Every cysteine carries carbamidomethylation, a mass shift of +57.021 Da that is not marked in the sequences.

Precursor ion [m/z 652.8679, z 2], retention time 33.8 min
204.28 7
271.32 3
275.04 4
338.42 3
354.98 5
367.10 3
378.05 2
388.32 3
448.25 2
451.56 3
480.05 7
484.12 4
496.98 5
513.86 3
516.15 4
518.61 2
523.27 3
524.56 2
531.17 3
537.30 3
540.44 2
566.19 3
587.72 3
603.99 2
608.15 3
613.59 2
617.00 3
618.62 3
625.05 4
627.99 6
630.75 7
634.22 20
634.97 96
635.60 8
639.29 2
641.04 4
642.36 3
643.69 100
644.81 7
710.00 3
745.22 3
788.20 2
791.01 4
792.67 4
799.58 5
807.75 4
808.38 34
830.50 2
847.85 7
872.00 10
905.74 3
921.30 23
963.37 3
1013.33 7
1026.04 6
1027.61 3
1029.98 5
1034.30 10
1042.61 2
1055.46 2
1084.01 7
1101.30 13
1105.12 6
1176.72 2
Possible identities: {"QAALLYEQLAGK": "firm"}
PTMs: none; Chemical formula: C59H97N15O18; Calculated monoisotopic mass: 1303.7136 Da; Precursor mass error: +5.9 ppm; Matched intensity: 40%; Bonds covered: 6 of 11; Taxon: Trichococcus patagoniensis; Measured neutral mass: 1303.721 Da; Order not shown by the fragments: Q1-A3, Y6-E7, Q8-L9, G11-K12
Identified fragments: {"643.69": "precursor-H2O^2+", "808.38": "y7", "921.30": "y8", "1101.30": "b10", "1034.30": "y9", "1013.33": "b9-NH3", "480.05": "b5-NH3", "496.98": "b5", "275.04": "y3", "516.15": "y5", "367.10": "b4-NH3"}

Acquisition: The sample was obtained from Trichococcus patagoniensis. Sample details: strain: DSM 18806T; material: cells; treatment: growth at 30 °C; extract: French press lysate, in-gel tryptic digest; fraction: gel slice c. Digestion was done with trypsin. Peptides were fragmented with CID and the spectra were recorded on LTQ Orbitrap. Fragment masses are of low resolution, good to about 0.5 m/z.